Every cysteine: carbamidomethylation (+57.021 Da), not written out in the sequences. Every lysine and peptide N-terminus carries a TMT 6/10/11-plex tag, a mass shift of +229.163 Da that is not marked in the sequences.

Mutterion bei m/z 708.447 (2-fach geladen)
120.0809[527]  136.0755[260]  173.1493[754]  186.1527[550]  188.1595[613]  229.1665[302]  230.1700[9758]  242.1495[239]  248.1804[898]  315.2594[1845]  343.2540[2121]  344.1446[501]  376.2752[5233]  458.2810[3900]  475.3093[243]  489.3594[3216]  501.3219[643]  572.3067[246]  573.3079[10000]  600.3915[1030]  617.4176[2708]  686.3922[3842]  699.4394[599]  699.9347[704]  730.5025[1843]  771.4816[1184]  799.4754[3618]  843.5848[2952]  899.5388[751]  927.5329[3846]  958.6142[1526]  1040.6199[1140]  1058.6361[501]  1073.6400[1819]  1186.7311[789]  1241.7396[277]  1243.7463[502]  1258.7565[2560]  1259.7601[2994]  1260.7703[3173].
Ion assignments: y1 +K at 376.2752; y2 +L at 489.3594; y3 +Q at 617.4176; y4 +L at 730.5025; y5 +L at 843.5848; y6 +D at 958.6142; y7 +D at 1073.6400; b1 +L at 343.2540; b2 +D at 458.2810; b3 +D at 573.3079; b4 +L at 686.3922; b5 +L at 799.4754; b6 +Q at 927.5329; b7 +L at 1040.6199; y3-NH3 at 600.3915; a1 at 315.2594; a5 at 771.4816; a6 at 899.5388; prec-H2O++ at 699.4394; prec-NH3++ at 699.9347; internal LQ at 242.1495; internal DDL at 344.1446; tag ion at 230.1700
What it could be:
1. LDDLLQLK	0.99
Mods: only the fixed ones
Monoisotopic mass: 1414.8801 Da
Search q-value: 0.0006
Cleavage: one end was not made by the enzyme

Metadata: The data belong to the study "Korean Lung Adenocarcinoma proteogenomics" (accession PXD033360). The specimen is from Homo sapiens. Conditions of this sample: material: lung tissue; clinical group: never-smoker lung adenocarcinoma without EGFR or ALK alteration; extract: tryptic peptides, high-pH reversed-phase fraction, global proteome; fraction: 10. The enzyme used for digestion was trypsin. Mass spectrometer Q Exactive, fragmentation HCD.